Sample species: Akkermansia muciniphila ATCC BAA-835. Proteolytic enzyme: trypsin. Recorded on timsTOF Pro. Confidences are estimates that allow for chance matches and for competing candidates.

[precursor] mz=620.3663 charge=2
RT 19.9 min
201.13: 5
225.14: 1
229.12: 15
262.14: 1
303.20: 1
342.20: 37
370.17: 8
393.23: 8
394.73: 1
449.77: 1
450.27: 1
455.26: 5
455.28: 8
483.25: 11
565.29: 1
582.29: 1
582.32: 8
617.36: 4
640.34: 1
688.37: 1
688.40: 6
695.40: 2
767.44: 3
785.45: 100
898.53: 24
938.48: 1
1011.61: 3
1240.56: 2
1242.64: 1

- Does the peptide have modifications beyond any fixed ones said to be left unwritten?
  Negative.

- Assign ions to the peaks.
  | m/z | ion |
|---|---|
| 303.20 | y3 |
| 617.36 | y6 |
| 688.40 | y7 |
| 785.45 | y8 |
| 393.23 | y8^2 |
| 898.53 | y9 |
| 449.77 | y9^2 |
| 229.12 | b2 |
| 342.20 | b3 |
| 455.28 | b4 |
| 767.44 | y8-H2O |
| 370.17 | int. PASN |
| 483.25 | int. PASNI |
| 582.32 | int. PASNIV |

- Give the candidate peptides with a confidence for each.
  DLIIPASNIVGK, confident, 99%

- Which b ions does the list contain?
  b2, b3 and b4.